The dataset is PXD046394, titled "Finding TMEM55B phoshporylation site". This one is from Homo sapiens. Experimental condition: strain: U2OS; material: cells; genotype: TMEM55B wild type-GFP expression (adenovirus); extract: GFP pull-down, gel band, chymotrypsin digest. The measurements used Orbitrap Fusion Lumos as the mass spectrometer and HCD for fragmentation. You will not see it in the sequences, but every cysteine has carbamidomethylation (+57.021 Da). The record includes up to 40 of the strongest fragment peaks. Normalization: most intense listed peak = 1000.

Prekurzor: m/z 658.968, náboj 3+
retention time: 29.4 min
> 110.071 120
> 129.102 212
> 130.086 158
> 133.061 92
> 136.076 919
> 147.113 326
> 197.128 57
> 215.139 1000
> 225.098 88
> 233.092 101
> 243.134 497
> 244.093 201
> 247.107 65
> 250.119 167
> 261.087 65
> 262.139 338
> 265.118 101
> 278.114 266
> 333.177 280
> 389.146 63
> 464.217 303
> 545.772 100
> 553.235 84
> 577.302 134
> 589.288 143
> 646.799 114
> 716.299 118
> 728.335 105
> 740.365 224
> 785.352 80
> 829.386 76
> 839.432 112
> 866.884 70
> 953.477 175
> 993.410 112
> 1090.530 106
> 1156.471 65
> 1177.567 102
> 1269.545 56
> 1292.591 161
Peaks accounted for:
215.14 → a2
136.08 → Y immonium
243.13 → b2
262.14 → y2
147.11 → y1
464.22 → y4
333.18 → y3
278.11 → int. YN
740.37 → y6
129.10 → y1-H2O
953.48 → y8
250.12 → int. YN-CO
1292.59 → y11
130.09 → y1-NH3
589.29 → y10++
577.30 → y5
110.07 → H immonium
646.80 → y11++
839.43 → y7
1090.53 → y9
728.34 → y12++
1177.57 → y10
545.77 → y9++
225.10 → int. SH
785.35 → y13++
866.88 → y14++
Rank 1: LEYNYN[Deamidated]SHNVYIMADK
Confidence: very high, 99%
Calculated monoisotopic mass: 1973.8829 Da
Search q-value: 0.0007
Protein's organism: Aequorea victoria
Precursor neutral mass: 1973.882 Da
Residues whose order the peaks leave open: L1-E2